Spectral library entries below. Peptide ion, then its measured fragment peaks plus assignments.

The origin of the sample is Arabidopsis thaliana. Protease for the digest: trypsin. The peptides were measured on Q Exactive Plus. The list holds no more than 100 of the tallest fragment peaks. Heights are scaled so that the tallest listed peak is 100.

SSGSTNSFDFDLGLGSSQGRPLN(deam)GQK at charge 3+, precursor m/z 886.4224
183.15 | 23
202.08 | 15
211.14 | 13
214.08 | 48 b3-H2O
215.10 | 17
216.10 | 18
217.08 | 15
232.09 | 16 b3
240.13 | 20
244.11 | 13
253.13 | 28
262.14 | 20
273.12 | 12 int(SQG)
301.11 | 13 b4-H2O
303.13 | 13 int(STN)
311.17 | 10
319.12 | 11 b4
332.11 | 67
332.15 | 11
332.19 | 100 y3
384.15 | 20
402.16 | 24 b5-H2O
414.21 | 39
427.15 | 27
440.22 | 17
445.15 | 41
447.22 | 38 y4
481.17 | 12
499.18 | 11
505.23 | 31
534.22 | 12 b6
544.22 | 20
553.30 | 23
586.21 | 11
592.26 | 63
615.31 | 22 y12^2
615.81 | 22 y12^2 isotope
650.35 | 10
657.36 | 27 y6
671.86 | 10 y13^2
679.35 | 23
679.85 | 59
691.32 | 44
700.37 | 38 y14^2
708.36 | 28
756.91 | 41 y15^2
764.43 | 11
787.31 | 13
792.89 | 12
793.39 | 14
801.40 | 75
804.41 | 18
806.43 | 10
814.43 | 29 y16^2
830.42 | 26
830.92 | 36
855.41 | 15
870.48 | 16 y8
879.44 | 14 y17-NH3^2
898.44 | 13
905.46 | 41
935.49 | 14
935.99 | 27
945.47 | 72 y18^2
947.53 | 10
1010.51 | 15 y19-NH3^2
1019.01 | 40 y19^2
1028.49 | 10
1033.52 | 25
1054.00 | 10 y20-NH3^2
1062.52 | 48 y20^2
1107.53 | 47
1108.55 | 48
1119.54 | 27 y21^2
1131.55 | 11
1147.56 | 26
1148.56 | 49
1161.56 | 10 y22-NH3^2
1170.06 | 12 y22^2
1170.57 | 22 y22^2 isotope
1172.59 | 15 y11
1213.59 | 12 y23^2
1229.62 | 57 y12
1230.64 | 31
1233.57 | 11 y24-NH3^2
1261.63 | 16
1340.69 | 11
1342.71 | 12 y13
1357.69 | 29
1358.69 | 83
1399.74 | 41 y14
1414.71 | 12
1415.72 | 78
1467.67 | 13 b15-H2O
1512.82 | 14 y15
1559.75 | 13
1601.80 | 19
1660.85 | 13
1705.83 | 15
1890.83 | 10
Chance of being right: 99%

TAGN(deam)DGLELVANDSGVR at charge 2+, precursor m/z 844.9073
120.08 | 7
129.10 | 11
130.07 | 4
133.09 | 6
145.10 | 23 a2
147.11 | 6
158.09 | 3 y1-NH3
171.11 | 7 int(GL)
173.09 | 30 b2
173.13 | 27
175.12 | 23 y1
189.09 | 6
199.07 | 6
199.18 | 9
201.12 | 15
216.10 | 7
216.14 | 3
217.08 | 12
230.11 | 9 b3
252.11 | 11
270.07 | 4
286.14 | 4 int(DGL)
288.08 | 21 int(GN(deam)D)
327.09 | 4
327.13 | 5 b4-H2O
345.10 | 5 int(GN(deam)DG)
345.14 | 9 b4
354.97 | 4
359.12 | 10 int(AGN(deam)D)
362.13 | 4
418.24 | 29 y4
430.19 | 8
440.17 | 4
442.15 | 8 b5-H2O
460.17 | 11 b5
499.18 | 6
530.21 | 5
533.27 | 9 y5
541.22 | 4
569.22 | 6
600.22 | 4
602.28 | 10 a7
612.26 | 7 b7-H2O
613.26 | 5
630.27 | 5 b7
630.39 | 6
632.29 | 4
641.10 | 4
647.31 | 25 y6
684.32 | 4
700.32 | 6
718.35 | 100 y7
741.30 | 7 b8-H2O
745.42 | 7
759.32 | 6 b8
817.42 | 78 y8
854.39 | 5 b9-H2O
858.41 | 4
872.39 | 5
893.95 | 4
916.44 | 13
918.45 | 5
930.50 | 79 y9
950.50 | 22
994.01 | 11
1041.53 | 11 y10-H2O
1050.03 | 7
1059.54 | 84 y10
1073.64 | 18
1142.61 | 21
1152.56 | 5
1172.64 | 15
1203.53 | 4
1229.65 | 42 y12
1344.67 | 12 y13
1459.70 | 6 y14
1516.72 | 13 y15
1517.73 | 14 y15 isotope
Chance of being right: 99%